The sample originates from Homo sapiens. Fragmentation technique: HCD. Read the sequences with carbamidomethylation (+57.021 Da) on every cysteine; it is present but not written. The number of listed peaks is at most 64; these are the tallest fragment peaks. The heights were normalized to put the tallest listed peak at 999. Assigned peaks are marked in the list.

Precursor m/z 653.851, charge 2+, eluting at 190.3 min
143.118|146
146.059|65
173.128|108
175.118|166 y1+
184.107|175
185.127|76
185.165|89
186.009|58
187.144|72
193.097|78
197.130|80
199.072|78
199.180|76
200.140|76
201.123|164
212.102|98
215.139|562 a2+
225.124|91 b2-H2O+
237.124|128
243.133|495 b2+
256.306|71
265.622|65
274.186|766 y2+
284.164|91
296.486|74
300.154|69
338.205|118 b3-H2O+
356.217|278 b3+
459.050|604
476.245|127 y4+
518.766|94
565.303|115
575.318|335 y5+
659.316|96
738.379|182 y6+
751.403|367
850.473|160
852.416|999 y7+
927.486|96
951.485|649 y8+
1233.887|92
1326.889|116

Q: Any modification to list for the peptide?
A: No.

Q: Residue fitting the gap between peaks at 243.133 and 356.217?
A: The match is leucine or isoleucine (L/I): gap 113.084, residue mass 113.084.

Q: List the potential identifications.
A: ELLVNYVSDVR (secure, 99%)

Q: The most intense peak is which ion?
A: That's y7+ at m/z 852.416, in other words the last 7 residues (NYVSDVR), charge 1+.

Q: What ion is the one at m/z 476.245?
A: That's y4+ at m/z 476.245, in other words the last 4 residues (SDVR), charge 1+.